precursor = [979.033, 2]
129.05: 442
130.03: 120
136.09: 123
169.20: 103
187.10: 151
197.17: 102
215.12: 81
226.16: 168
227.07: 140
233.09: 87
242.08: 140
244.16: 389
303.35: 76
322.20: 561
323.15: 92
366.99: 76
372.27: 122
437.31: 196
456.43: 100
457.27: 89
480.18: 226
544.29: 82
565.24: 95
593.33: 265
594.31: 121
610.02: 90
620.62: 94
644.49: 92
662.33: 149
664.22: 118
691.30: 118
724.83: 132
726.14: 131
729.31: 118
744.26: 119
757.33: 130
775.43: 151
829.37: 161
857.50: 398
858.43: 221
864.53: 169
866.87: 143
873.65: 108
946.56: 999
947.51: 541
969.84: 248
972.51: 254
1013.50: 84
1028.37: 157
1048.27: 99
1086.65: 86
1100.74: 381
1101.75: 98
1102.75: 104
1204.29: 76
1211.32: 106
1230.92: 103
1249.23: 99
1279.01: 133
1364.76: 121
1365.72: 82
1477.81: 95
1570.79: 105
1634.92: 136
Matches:
* AGTHILC(+47.98)IKDMAGLLKPK, probability 0.90
Mods: trioxidation on C7 | Calculated monoisotopic mass: 1956.0536 Da | Explained intensity: 39% | Bonds covered: 11 of 17 | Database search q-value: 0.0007 | Observed mass: 1956.051 Da
Fragment ions:
- 129.05: b2+
- 226.16: y2-H2O+
- 244.16: y2+
- 366.99: b4+
- 372.27: y3+
- 480.18: b5+
- 565.24: a6+
- 593.33: b6+
- 594.31: b6+ M+1
- 744.26: b7+
- 829.37: a8+
- 857.50: y8+
- 858.43: y8+ M+1
- 864.53: y15++
- 969.84: p-H2O++
- 972.51: y9+
- 1100.74: y10+
- 1101.75: y10+ M+1
- 1364.76: y12+
- 1365.72: y12+ M+1
- 1477.81: y13+

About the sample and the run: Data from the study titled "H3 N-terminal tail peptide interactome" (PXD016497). Species sampled: Xenopus laevis. Conditions of this sample: material: egg extract; extract: biotinylated H3.3 N-terminal tail peptide pull-down, streptavidin beads. The protease used was trypsin. Instrument and fragmentation method: Orbitrap Fusion, HCD. MS2 resolution: low (0.5 m/z tolerance).